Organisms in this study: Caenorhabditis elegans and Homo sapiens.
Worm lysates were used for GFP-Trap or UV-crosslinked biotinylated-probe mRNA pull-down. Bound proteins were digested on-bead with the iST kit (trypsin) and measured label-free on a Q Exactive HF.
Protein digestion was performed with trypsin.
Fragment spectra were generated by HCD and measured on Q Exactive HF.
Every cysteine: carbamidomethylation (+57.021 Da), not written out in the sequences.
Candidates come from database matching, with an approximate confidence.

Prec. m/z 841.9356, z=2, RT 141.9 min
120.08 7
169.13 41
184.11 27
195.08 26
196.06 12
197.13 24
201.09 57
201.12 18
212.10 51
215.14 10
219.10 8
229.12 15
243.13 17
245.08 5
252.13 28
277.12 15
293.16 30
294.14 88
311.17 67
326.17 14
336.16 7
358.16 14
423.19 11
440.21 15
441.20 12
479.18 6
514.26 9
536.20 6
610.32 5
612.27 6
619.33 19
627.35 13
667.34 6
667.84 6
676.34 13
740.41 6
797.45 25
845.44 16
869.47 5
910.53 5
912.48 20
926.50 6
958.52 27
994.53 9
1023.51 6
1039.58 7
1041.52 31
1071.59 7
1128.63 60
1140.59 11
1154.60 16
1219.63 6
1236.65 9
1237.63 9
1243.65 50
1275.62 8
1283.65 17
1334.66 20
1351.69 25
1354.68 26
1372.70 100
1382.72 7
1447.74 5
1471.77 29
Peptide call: NPVEDGILRIEDLEA - very strong, 99%
PTMs: none; Chemical formula: C72H119N19O27; Monoisotopic mass: 1681.8523 Da; Mass error: +2.6 ppm; Explained intensity: 77%; Backbone bonds with an ion: 11 of 14; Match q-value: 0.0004; From protein: Large ribosomal subunit protein eL22 (rpl-22, P52819); Location: 29-43; Taxon: Caenorhabditis elegans; Precursor neutral mass: 1681.857 Da; Termini: one end was not made by the enzyme; Residues whose order the peaks leave open: N1-P2, I10-E11, E14-A15
Peak labels: 1372.70 (y12), 294.14 (b3-NH3), 311.17 (b3), 1128.63 (y10), 201.09 (y2-H2O), 212.10 (b2), 1243.65 (y11), 169.13 (int. PV-CO), 293.16 (b3-H2O), 1471.77 (y13), 958.52 (y8), 184.11 (a2), 195.08 (b2-NH3), 1354.68 (y12-H2O), 1351.69 (b12), 197.13 (int. PV), 1334.66 (b12-NH3), 201.12 (int. VE-CO), 243.13 (int. IE), 845.44 (y7), 229.12 (int. VE), 440.21 (b4), 326.17 (int. PVE), 358.16 (int. IED), 676.34 (b12++), 441.20 (int. PVED), 423.19 (b4-NH3), 215.14 (int. IE-CO), 994.53 (b9), 514.26 (int. RIED), 1236.65 (b11), 219.10 (y2), 1071.59 (y9), 612.27 (b6), 1219.63 (b11-NH3), 667.84 (b12-NH3++), 667.34 (b12-H2O++), 245.08 (int. ED), 1447.74 (b13-NH3), 610.32 (b11-NH3++)